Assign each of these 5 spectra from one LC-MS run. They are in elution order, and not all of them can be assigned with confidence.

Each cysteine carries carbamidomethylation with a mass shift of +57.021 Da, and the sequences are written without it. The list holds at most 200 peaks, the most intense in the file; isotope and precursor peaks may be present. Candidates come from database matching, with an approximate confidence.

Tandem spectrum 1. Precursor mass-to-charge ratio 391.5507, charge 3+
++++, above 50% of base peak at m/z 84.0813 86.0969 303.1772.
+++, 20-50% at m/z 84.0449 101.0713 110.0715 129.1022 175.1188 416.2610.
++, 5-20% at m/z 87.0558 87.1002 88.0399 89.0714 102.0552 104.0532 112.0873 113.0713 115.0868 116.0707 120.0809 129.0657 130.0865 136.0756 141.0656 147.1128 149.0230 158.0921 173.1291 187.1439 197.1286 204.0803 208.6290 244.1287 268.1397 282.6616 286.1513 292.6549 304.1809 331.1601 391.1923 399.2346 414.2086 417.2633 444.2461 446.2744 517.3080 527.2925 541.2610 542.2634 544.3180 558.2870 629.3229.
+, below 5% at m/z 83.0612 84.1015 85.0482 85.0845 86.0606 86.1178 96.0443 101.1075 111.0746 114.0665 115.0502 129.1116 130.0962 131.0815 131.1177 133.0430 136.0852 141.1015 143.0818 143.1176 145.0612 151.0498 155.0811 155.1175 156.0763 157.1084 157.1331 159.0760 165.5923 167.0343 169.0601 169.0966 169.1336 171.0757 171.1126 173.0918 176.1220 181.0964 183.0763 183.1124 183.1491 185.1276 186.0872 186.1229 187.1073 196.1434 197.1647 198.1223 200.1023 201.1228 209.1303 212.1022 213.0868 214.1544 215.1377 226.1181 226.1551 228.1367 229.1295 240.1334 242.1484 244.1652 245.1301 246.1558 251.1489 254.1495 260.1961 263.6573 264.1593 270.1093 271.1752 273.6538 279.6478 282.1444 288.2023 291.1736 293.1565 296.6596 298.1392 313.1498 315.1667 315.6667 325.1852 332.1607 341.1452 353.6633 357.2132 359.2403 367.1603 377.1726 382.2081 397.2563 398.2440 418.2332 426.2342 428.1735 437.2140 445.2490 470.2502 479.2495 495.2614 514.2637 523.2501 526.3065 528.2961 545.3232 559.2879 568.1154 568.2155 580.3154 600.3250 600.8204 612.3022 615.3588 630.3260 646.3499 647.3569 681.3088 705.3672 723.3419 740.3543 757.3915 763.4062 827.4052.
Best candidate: TANSLAAVAAGAR (prob. 0.60) or something unlisted (prob. 0.40)
Peaks accounted for: 175.1188 y_1, 246.1558 y_2, 303.1772 y_3, 544.3180 y_6, 615.3588 y_7, 173.0918 b_2, 558.2870 b_6, 629.3229 b_7, 157.1084 y_1-H2O, 158.0921 y_1-NH3, 229.1295 y_2-NH3, 286.1513 y_3-NH3, 527.2925 y_6-NH3, 155.0811 b_2-H2O, 270.1093 b_3-NH3, 541.2610 b_6-NH3, 612.3022 b_7-NH3, 200.1023 int AAG, 242.1484 int AAV, 315.1667 int NSL, 86.0969 imm(L/I), 87.0558 imm(N), 112.0873 imm(R-NH3), 129.1116 imm(R), 87.1002 imm(L/I) isotope, 176.1220 y_1 isotope, 304.1809 y_3 isotope, 528.2961 y_6-NH3 isotope, 542.2634 b_6-NH3 isotope, 545.3232 y_6 isotope, 559.2879 b_6 isotope, 630.3260 b_7 isotope

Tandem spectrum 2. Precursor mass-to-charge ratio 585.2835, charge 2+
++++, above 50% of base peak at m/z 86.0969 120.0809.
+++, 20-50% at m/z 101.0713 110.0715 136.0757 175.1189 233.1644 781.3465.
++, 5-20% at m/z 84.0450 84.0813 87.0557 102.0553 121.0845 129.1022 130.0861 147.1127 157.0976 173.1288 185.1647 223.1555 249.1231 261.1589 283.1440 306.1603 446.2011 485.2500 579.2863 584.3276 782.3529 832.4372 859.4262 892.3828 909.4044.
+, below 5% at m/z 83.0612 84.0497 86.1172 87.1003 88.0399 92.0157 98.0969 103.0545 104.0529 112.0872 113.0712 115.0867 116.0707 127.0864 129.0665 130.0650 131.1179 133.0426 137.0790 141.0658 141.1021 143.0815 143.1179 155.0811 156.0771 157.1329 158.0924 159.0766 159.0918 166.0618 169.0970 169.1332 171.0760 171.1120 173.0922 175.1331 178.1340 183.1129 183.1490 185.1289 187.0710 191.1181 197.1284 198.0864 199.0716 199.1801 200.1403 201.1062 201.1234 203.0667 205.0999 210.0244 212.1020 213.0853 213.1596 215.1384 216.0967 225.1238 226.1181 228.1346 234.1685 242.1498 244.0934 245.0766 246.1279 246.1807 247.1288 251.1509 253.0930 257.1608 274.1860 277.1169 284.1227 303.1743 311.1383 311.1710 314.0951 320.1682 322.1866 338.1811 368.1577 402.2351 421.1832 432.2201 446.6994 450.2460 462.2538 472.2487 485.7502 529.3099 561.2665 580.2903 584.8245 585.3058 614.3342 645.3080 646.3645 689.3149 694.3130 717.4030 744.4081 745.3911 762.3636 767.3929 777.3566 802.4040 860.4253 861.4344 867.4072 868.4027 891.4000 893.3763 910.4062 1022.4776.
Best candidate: FLQSDEQFR (prob. 0.90)
Mass error: +1.0 ppm
Intensity explained: 51%
Peaks accounted for: 175.1189 y_1, 322.1866 y_2, 450.2460 y_3, 579.2863 y_4, 694.3130 y_5, 781.3465 y_6, 909.4044 y_7, 261.1589 b_2, 158.0924 y_1-NH3, 891.4000 y_7-H2O, 892.3828 y_7-NH3, 446.2011 y_7-H2O++, 233.1644 a_2, 198.0864 int QS-H2O, 203.0667 int SD, 216.0967 int QS, 242.1498 int LQ, 245.0766 int DE, 84.0450 imm(E-H2O), 86.0969 imm(L/I), 88.0399 imm(D), 101.0713 imm(Q), 102.0553 imm(E), 112.0872 imm(R-NH3), 120.0809 imm(F), 87.1003 imm(L/I) isotope, 121.0845 imm(F) isotope, 234.1685 a_2 isotope, 446.6994 y_7-H2O++ isotope, 580.2903 y_4 isotope, 782.3529 y_6 isotope, 910.4062 y_7 isotope

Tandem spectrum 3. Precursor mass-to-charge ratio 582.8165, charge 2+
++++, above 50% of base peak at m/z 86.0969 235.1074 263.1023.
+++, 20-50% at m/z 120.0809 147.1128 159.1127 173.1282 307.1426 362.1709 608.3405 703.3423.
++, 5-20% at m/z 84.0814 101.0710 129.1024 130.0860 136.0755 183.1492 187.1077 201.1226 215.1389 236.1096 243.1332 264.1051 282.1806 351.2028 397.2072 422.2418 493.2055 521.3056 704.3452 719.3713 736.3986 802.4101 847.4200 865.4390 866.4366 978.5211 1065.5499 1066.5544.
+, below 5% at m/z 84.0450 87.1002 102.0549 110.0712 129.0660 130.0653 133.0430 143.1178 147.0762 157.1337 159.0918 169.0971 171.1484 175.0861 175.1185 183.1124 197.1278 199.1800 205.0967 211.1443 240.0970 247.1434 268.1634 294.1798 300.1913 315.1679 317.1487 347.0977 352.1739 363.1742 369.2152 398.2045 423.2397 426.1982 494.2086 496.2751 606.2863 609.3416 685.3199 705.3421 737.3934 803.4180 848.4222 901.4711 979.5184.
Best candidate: VSLEQSVAGFK (prob. 0.99)
Mass error: -0.2 ppm
Intensity explained: 52%
Species: Phaeocystis antarctica
Specificity: one end was not made by the enzyme
Peaks accounted for: 147.1128 y_1, 294.1798 y_2, 351.2028 y_3, 422.2418 y_4, 521.3056 y_5, 608.3405 y_6, 736.3986 y_7, 865.4390 y_8, 978.5211 y_9, 1065.5499 y_10, 187.1077 b_2, 300.1913 b_3, 129.1024 y_1-H2O, 130.0860 y_1-NH3, 719.3713 y_7-NH3, 169.0971 b_2-H2O, 282.1806 b_3-H2O, 159.1127 a_2, 129.0660 int AG, 173.1282 int SL-CO, 183.1124 int SL-H2O, 201.1226 int SL, 205.0967 int GF, 215.1389 int LE-CO, 243.1332 int LE, 315.1679 int QSV, 84.0450 imm(E-H2O), 84.0814 imm(K-NH3), 86.0969 imm(L/I), 101.0710 imm(Q), 102.0549 imm(E), 120.0809 imm(F), 87.1002 imm(L/I) isotope, 609.3416 y_6 isotope, 866.4366 y_8 isotope, 979.5184 y_9 isotope, 1066.5544 y_10 isotope

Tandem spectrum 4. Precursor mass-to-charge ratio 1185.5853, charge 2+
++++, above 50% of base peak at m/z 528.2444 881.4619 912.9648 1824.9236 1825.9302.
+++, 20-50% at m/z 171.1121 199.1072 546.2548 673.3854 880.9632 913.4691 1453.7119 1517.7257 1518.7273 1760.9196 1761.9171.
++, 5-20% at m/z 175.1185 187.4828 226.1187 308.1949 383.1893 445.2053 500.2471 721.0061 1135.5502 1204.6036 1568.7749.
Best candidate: TPPSYPPIPDTPWM[Oxidation]TPTQSLK (prob. 0.35) or TPPSYPPIPDTPW[Oxidation]MTPTQSLK (prob. 0.05) or something unlisted (prob. 0.60)
Too few site-determining ions to place the modification firmly.
Peaks accounted for (best match): 673.3854 y_6, 1204.6036 y_10, 1517.7257 y_13, 1824.9236 y_16, 912.9648 y_16++, 199.1072 b_2, 383.1893 b_4, 546.2548 b_5, 1760.9196 y_16-CH4SO, 880.9632 y_16-CH4SO++, 528.2444 b_5-H2O, 171.1121 a_2, 308.1949 int PPI, 445.2053 int PPSY, 913.4691 y_16++ isotope, 1518.7273 y_13 isotope, 1761.9171 y_16-CH4SO isotope, 1825.9302 y_16 isotope

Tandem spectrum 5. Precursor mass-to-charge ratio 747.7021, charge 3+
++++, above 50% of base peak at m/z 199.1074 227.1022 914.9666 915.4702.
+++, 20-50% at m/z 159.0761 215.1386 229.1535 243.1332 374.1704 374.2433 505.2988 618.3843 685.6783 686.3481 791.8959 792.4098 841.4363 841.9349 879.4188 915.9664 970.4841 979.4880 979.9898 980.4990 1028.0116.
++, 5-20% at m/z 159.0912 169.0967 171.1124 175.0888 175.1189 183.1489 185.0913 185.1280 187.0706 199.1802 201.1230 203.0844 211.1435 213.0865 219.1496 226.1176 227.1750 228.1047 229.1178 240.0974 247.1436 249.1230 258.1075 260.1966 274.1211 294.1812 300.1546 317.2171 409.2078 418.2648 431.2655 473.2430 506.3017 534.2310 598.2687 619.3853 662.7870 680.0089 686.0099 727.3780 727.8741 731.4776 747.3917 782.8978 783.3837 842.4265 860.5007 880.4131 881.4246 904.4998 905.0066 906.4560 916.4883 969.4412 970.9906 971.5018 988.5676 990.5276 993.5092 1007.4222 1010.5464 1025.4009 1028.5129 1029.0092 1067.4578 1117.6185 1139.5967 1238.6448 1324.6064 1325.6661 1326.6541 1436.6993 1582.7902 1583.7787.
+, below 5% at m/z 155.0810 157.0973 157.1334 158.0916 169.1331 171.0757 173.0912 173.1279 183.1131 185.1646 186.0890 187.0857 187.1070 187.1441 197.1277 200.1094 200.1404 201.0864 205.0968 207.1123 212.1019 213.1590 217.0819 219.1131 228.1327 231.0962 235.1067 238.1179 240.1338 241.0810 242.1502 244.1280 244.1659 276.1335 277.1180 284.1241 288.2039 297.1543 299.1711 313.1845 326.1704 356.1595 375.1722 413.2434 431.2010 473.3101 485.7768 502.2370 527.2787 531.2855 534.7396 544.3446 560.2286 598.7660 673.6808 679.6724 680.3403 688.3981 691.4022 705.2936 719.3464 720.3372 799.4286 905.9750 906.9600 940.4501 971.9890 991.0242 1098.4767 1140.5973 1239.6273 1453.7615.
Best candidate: DAPEFVEQSVEQEILSTGIK with a sodium ion in place of a proton (+21.982 Da); the site is not settled (prob. 0.90)
Species: Phaeocystis antarctica
Peaks accounted for: 260.1966 y_2, 317.2171 y_3, 418.2648 y_4, 505.2988 y_5, 618.3843 y_6, 731.4776 y_7, 860.5007 y_8, 988.5676 y_9, 1139.5967 y_10, 1238.6448 y_11, 1325.6661 y_12, 1453.7615 y_13, 727.3780 y_13++, 1582.7902 y_14, 791.8959 y_14++, 841.4363 y_15++, 914.9666 y_16++, 979.4880 y_17++, 1028.0116 y_18++, 685.6783 y_18+++, 187.0706 b_2, 284.1241 b_3, 560.2286 b_5, 201.1230 y_4-NH3++, 485.7768 y_9-H2O++, 1436.6993 y_13-NH3, 782.8978 y_14-H2O++, 783.3837 y_14-NH3++, 905.9750 y_16-H2O++, 906.4560 y_16-NH3++, 970.4841 y_17-H2O++, 159.0761 a_2, 169.0967 int AP, 171.1124 int GI, 187.1070 int SV, 199.1074 int PE-CO, 199.1802 int IL-CO, 215.1386 int EI-CO, 219.1496 int FV-CO, 227.1022 int PE, 227.1750 int IL, 229.1178 int VE, 240.0974 int EQ-H2O, 243.1332 int EI, 247.1436 int FV, 249.1230 int EF-CO, 258.1075 int EQ, 277.1180 int EF, 356.1595 int PEF-H2O, 374.1704 int PEF, 200.1094 int PE-CO isotope, 228.1047 int PE isotope, 375.1722 int PEF isotope, 506.3017 y_5 isotope, 619.3853 y_6 isotope, 686.0099 y_18+++ isotope, 686.3481 y_18+++ 2nd isotope, 727.8741 y_13++ isotope, 841.9349 y_15++ isotope, 906.9600 y_16-NH3++ isotope, 915.4702 y_16++ isotope, 915.9664 y_16++ 2nd isotope, 970.9906 y_17-H2O++ isotope, 979.9898 y_17++ isotope, 980.4990 y_17++ 2nd isotope, 1028.5129 y_18++ isotope, 1029.0092 y_18++ 2nd isotope, 1140.5973 y_10 isotope

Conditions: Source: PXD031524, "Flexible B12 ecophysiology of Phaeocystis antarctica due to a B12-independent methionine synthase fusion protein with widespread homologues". Sample species: Phaeocystis antarctica. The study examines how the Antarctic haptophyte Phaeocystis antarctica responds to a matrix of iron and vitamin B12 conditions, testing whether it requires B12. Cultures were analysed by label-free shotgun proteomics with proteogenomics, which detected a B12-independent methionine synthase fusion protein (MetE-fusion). The proteins underwent trypsin digestion. Which instrument? Q Exactive.